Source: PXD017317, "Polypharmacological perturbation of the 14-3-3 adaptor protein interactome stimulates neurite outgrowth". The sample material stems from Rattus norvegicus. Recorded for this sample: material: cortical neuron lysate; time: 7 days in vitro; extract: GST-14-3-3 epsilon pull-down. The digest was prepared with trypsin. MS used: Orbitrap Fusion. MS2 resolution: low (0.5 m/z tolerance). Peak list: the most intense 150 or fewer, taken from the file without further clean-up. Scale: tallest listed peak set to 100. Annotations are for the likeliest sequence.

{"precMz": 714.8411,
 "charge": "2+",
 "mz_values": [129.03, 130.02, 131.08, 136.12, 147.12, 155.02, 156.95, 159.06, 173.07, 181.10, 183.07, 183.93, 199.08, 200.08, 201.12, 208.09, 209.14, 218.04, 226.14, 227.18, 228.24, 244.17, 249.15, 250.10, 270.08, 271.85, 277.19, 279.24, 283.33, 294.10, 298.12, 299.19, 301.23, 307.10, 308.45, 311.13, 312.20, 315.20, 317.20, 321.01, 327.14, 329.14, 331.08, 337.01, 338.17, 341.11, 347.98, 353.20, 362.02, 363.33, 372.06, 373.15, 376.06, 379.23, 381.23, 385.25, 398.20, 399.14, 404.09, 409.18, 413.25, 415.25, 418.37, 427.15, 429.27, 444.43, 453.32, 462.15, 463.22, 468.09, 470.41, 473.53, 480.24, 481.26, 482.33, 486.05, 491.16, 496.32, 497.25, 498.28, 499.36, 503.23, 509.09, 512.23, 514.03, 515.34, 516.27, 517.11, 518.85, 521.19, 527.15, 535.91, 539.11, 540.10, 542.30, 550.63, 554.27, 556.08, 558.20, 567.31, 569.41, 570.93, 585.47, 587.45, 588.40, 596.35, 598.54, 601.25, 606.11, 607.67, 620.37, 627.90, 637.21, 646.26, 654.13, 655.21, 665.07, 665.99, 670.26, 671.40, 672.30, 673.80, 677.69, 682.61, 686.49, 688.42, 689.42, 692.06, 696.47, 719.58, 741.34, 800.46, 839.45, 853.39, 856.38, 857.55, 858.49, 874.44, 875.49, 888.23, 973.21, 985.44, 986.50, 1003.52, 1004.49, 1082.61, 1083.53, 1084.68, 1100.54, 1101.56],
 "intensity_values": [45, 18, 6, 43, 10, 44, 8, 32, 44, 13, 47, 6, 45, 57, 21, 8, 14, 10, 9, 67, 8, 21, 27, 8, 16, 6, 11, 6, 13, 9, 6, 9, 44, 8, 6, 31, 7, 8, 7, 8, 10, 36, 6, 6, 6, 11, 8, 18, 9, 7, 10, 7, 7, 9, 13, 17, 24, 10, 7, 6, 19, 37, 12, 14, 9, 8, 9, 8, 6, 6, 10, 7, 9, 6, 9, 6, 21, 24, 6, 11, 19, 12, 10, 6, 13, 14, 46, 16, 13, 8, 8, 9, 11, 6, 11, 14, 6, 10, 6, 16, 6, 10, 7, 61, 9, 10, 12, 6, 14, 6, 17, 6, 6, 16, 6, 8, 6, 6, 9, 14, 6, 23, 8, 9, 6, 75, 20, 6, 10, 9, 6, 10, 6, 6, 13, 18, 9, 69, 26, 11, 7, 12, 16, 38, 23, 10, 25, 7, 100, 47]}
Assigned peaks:
129.03	y1-H2O
147.12	y1
159.06	immonium W
173.07	a2
183.07	b2-H2O
201.12	b2
226.14	y2-H2O
227.18	y2-NH3
244.17	y2
301.23	y3
311.13	b3-H2O
329.14	b3
398.20	a4 or y4-NH3
409.18	b4-NH3
415.25	y4
498.28	y5-H2O
516.27	y5
517.11	y5 iso1
569.41	y6-H2O
587.45	y6
588.40	y6 iso1
671.40	y7-NH3
672.30	y7-NH3 iso1
688.42	y7
689.42	y7 iso1
741.34	b6
874.44	y8
875.49	y8 iso1
986.50	y9-NH3 or a9
1003.52	y9
1004.49	y9 iso1
1083.53	y10-NH3
1084.68	y10-NH3 iso1
1100.54	y10
1101.56	y10 iso1
Interpretation: EAQPEWTATNGPK
Chance of being right: 0.99
Alternatives: nothing close
Formula: C62H93N17O22
Precursor error: -0.3 ppm
Intensity explained: 46%
Cleavages seen: 11 of 12
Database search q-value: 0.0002
Residues whose order the peaks leave open: E1-A2